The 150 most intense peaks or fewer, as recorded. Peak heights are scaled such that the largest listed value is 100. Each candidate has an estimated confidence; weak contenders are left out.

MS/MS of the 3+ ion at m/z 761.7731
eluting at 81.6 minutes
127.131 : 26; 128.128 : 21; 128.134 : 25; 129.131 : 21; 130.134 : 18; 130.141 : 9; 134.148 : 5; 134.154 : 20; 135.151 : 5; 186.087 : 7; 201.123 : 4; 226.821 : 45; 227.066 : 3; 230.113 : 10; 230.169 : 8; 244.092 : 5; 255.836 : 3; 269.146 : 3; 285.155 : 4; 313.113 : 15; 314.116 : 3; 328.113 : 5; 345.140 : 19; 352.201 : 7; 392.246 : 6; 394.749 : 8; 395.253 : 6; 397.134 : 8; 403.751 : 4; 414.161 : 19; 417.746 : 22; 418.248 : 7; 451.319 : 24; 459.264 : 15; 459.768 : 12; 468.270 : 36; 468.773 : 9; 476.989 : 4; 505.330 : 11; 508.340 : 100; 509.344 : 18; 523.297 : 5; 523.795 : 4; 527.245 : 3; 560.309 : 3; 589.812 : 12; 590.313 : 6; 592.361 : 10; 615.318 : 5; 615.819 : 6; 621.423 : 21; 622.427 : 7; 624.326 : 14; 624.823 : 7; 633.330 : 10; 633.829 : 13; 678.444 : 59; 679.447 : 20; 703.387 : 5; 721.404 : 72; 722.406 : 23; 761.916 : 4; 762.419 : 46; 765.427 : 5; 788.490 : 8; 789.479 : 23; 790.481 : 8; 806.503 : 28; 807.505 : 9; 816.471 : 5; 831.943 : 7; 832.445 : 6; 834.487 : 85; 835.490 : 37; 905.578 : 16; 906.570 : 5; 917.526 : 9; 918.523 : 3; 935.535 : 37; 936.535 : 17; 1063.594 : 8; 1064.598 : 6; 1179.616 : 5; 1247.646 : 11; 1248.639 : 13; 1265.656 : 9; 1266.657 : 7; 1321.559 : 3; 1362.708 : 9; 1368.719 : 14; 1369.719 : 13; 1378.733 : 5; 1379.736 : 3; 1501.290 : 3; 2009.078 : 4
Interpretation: [TMTpro]-SISEITQDSLVQGLGK[TMTpro] (99%)
Calculated mass: 2282.2979 Da
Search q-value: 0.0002
Neutral mass: 2282.297 Da
Order not shown by the fragments: D8-S9
Peaks accounted for: [(451.319, "y1 +K[TMTpro]"), (508.340, "y2 +G"), (621.423, "y3 +L"), (678.444, "y4 +G"), (806.503, "y5 +Q"), (403.751, "y5++"), (905.578, "y6 +V"), (392.246, "b1 +[TMTpro]-S"), (505.330, "b2 +I"), (592.361, "b3 +S"), (721.404, "b4 +E"), (834.487, "b5 +I"), (935.535, "b6 +T"), (1063.594, "b7 +Q"), (1265.656, "b9 +DS"), (1378.733, "b10 +L"), (789.479, "y5-NH3"), (703.387, "b4-H2O"), (816.471, "b5-H2O"), (917.526, "b6-H2O"), (1247.646, "b9-H2O"), (186.087, "int QG"), (201.123, "int IS"), (230.113, "int TQ"), (244.092, "int QD"), (285.155, "int VQG"), (345.140, "int TQD"), (127.131, "reporter"), (128.128, "reporter"), (128.134, "reporter"), (129.131, "reporter"), (130.134, "reporter"), (130.141, "reporter"), (134.148, "reporter"), (134.154, "reporter"), (135.151, "reporter"), (509.344, "y2 13C"), (622.427, "y3 13C"), (679.447, "y4 13C"), (722.406, "b4 13C"), (790.481, "y5-NH3 13C"), (807.505, "y5 13C"), (835.490, "b5 13C"), (918.523, "b6-H2O 13C"), (936.535, "b6 13C"), (1064.598, "b7 13C"), (1248.639, "b9-H2O 13C"), (1266.657, "b9 13C"), (1379.736, "b10 13C")]

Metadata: Proteolysis: trypsin. Mass spectrometer: Orbitrap Fusion Lumos.